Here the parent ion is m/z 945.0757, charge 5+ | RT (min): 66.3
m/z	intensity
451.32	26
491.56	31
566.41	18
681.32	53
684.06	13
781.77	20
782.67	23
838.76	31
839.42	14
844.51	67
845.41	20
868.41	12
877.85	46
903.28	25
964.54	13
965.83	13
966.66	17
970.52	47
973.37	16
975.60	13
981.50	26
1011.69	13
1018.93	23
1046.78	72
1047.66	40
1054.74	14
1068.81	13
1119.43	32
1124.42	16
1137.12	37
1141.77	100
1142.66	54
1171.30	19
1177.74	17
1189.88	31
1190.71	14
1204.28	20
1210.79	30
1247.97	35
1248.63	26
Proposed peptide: [TMTpro]-FGTEELFK[TMTpro]DEATDGGGDNK[TMTpro]EGEDSSVIHYDDK[TMTpro]
Estimated confidence: 0.99
Modified residues: a TMTpro tag on the N-terminus, a TMTpro tag on K8, a TMTpro tag on K19 and a TMTpro tag on K32
Calculated mass: 4720.3410 Da
Mass error: +0.2 ppm
Source protein: Chromodomain-helicase-DNA-binding protein 4 (CHD4, Q14839)
Protein positions: 1221-1252
Order not shown by the fragments: F1-E5, L6-K8, D9-E10, A11-D13, G16-D17, N18-K19, E20-H28
Matched peaks: 451.32 [y1]; 566.41 [y2]; 681.32 [y3]; 844.51 [y4]; 839.42 [y17^3]; 877.85 [y19^3]; 973.37 [y22^3]; 1054.74 [y24^3]; 868.41 [b5]; 903.28 [b10^2]; 1046.78 [b13^2]; 1189.88 [b17^2]; 975.60 [b19^3]; 981.50 [y5 or b6]; 1247.97 [b27^3 or y26^3]; 845.41 [y4 iso1]

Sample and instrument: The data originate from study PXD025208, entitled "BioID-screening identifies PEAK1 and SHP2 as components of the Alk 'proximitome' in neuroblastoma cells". The specimen is from Homo sapiens. Recorded for this sample: strain: neuroblastoma cell line expressing inducible ALK-BirA*; material: cells; extract: streptavidin pull-down of biotinylated proteins. The digestion used trypsin. Instrument and fragmentation method: Orbitrap Fusion Lumos, CID. The fragment scans are low resolution (about ±0.5 m/z).